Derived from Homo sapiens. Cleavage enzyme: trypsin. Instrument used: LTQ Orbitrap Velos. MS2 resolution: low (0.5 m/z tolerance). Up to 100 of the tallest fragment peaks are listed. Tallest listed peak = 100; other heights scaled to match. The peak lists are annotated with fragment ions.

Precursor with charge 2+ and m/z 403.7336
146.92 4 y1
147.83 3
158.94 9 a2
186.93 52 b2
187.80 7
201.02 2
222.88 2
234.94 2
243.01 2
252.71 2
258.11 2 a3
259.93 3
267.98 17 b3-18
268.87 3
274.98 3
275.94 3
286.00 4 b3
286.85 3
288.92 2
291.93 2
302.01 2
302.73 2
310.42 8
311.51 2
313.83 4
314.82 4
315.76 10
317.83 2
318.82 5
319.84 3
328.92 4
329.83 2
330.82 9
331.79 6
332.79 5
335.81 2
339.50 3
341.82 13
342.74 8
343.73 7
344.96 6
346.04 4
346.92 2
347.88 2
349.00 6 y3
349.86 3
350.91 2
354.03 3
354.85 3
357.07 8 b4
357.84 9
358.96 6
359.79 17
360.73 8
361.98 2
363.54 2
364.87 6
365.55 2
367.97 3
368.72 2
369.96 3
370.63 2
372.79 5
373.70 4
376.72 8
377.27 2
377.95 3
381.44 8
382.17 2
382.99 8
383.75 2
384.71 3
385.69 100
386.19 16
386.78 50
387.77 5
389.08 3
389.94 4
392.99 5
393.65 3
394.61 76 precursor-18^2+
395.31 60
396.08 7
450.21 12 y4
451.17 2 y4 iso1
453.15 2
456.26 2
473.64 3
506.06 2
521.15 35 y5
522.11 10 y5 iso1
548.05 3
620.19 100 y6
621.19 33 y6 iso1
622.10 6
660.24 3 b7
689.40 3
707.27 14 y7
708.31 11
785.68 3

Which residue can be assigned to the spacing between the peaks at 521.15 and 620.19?
It works out to 99.04, which fits valine (V) (residue mass 99.07).

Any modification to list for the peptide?
None to report.

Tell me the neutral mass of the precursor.
In daltons, 805.453, from (m/z − 1.00728) × 2.

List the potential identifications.
  VSVATTTK (0.95)